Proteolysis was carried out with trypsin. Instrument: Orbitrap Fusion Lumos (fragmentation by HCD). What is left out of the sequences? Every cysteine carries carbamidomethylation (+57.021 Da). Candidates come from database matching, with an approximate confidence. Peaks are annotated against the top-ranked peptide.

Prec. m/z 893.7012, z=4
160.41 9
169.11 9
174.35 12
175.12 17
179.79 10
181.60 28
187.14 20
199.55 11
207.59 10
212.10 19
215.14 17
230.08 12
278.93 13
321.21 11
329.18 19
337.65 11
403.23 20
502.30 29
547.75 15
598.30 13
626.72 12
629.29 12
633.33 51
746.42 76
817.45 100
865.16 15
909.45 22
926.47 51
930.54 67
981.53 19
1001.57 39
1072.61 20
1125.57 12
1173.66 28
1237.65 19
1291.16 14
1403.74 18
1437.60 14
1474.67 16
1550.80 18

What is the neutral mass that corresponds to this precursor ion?
3570.776 Da, calculated as (m/z − 1.00728) × 4.

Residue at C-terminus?
The residue is arginine (R).

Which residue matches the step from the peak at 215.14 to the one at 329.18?
The separation is 114.04, consistent with asparagine (N) at residue mass 114.04.

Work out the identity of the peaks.
y1+ 175.12
a2+ 187.14
internal NP 212.10
b2+ 215.14
internal ND 230.08
b3+ 329.18
y3+ 403.23
y4+ 502.30
internal PLCQV 598.30
y5+ 633.33
y6+ 746.42
y7+ 817.45
b8-NH3+ 909.45
b8+ 926.47
y8+ 930.54
y9+ 1001.57
y10+ 1072.61
y11+ 1173.66
b11+ 1237.65
y13+ 1403.74
b14+ 1550.80

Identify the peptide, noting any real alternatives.
TLNPLCQVPTLALENDEIM[Oxidation]TETAAIALMVLDR
Probability correct: 99%